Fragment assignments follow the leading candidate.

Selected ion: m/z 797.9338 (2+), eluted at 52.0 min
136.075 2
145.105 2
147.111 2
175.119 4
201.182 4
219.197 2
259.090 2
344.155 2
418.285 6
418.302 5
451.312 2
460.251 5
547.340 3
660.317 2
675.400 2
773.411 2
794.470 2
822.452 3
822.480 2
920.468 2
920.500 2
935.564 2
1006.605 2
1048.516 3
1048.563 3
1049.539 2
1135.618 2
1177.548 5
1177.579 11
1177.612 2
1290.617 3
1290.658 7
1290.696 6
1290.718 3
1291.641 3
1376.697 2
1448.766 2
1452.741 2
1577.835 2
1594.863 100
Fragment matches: y1 +R 175.119 | y4 +VGE 460.251 | y7 +LAE 773.411 | y8 +F 920.468 | y9 +Q 1048.563 | y10 +E 1177.579 | b1 +[iTRAQ8plex]-L 418.302 | b2 +E 547.340 | b3 +Q 675.400 | b4 +F 822.480 | b5 +L 935.564 | b6 +A 1006.605 | b7 +E 1135.618 | y3-NH3 344.155 | a4 794.470
Putative peptide: [iTRAQ8plex]-LEQFLAEVGER (confidence 0.99)
Molecular formula: C64[13C]7H115N18[15N]O22 | Monoisotopic mass: 1593.8669 Da | Error: -8.7 ppm | Cleavages seen: 8 of 10 | Order not fixed by the main ion series: V8-E10

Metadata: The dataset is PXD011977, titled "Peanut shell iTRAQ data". Material from Arachis hypogaea was analysed. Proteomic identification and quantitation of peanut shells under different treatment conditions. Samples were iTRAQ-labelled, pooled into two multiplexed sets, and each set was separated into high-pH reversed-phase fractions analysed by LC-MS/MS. Experimental condition: run type: fraction series; material: shell; extract: high-pH reversed-phase peptide fraction; itraq channels: mixed treatment conditions. Digestion: trypsin. Analysis was carried out on TripleTOF 5600.